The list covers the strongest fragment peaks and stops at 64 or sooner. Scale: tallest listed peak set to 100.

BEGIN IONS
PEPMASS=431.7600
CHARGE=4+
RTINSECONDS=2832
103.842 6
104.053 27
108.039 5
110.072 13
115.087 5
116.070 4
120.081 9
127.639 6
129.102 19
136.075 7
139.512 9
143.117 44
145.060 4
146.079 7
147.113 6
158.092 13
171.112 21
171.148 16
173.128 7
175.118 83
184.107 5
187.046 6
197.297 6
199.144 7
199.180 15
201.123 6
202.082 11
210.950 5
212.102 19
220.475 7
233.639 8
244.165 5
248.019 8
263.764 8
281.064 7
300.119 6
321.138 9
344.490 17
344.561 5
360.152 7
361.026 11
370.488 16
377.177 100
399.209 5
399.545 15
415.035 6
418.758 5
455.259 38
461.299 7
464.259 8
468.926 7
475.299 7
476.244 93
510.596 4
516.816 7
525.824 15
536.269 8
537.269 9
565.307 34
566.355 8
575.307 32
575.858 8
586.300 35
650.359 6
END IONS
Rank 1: ILKRTSHITVVVSDR [99%]
Mods: none; Explained intensity: 45%; Bond coverage: 7 of 14; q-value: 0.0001; Protein match: Large ribosomal subunit protein uL22 (rplV, P61177); Location: 96-110
Annotated peaks:
- Imm-H, 110.072
- y1-NH3, 158.092
- internal VV-CO, 171.148
- internal TV-CO, 173.128
- y1, 175.118
- internal VV, 199.144
- a2, 199.180
- internal TV, 201.123
- y3-NH3, 360.152
- y3, 377.177
- b7^2, 418.758
- b8^2, 475.299
- y4, 476.244
- b9-H2O^2, 516.816
- b9^2, 525.824
- b10-H2O^2, 566.355
- y5, 575.307

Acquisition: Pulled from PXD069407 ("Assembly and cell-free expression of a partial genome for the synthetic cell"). A multicistronic plasmid carrying several genes relevant to a synthetic cell, forming a partial minimal genome, was expressed in the recombinant PURE cell-free system. The sample: material: cell-free expression reaction (PURE system); time: 16 h at 37 °C; extract: tryptic digest. Digestion protease: trypsin. What were the spectra measured on? Q Exactive.